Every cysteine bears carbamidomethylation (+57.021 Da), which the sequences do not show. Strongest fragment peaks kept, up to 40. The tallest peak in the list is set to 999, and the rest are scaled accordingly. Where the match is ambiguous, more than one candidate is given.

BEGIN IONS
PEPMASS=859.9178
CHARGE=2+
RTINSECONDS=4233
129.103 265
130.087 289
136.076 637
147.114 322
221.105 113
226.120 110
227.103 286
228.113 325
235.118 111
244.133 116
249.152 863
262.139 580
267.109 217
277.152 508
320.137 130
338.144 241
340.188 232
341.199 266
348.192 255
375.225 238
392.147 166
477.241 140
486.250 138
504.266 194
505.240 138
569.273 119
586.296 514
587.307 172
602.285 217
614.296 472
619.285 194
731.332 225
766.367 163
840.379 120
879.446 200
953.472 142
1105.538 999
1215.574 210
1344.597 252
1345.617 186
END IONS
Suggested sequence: YLAEHPEIFDEIDK (confidence 99%)
Monoisotopic mass: 1717.8199 Da
Mass error: +0.7 ppm
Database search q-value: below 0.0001
Protein: Protein RecA (recA, Q04IM6)
Protein positions: 325-338
Precursor neutral mass: 1717.821 Da
Residues whose order the peaks leave open: Y1-L2, P6-E7
Peak annotations: 129.103 is y1-H2O, 130.087 is y1-NH3, 136.076 is imm(Y), 147.114 is y1, 227.103 is PE internal, 235.118 is HP internal, 244.133 is y2-H2O, 262.139 is y2, 267.109 is EH internal, 277.152 is b2, 320.137 is AEH-H2O internal, 338.144 is AEH internal, 340.188 is PEI internal, 348.192 is b3, 375.225 is y3, 392.147 is FDE internal, 477.241 is b4, 486.250 is y4-H2O, 504.266 is y4, 586.296 is a5, 602.285 is PEIFD internal, 614.296 is b5, 619.285 is y5, 766.367 is y6, 840.379 is b7, 879.446 is y7, 953.472 is b8, 1105.538 is y9, 1215.574 is b10, 1344.597 is b11

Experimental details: The study covers Streptococcus pneumoniae TIGR4 and Streptococcus pneumoniae D39. Experimental condition: strain: TIGR4; genotype: wild type; material: cell lysate; extract: size-exclusion fractions 4-5, >10 kDa, SDS-PAGE band. Enzyme used for proteolysis: trypsin. For these measurements the instrument was Q Exactive HF.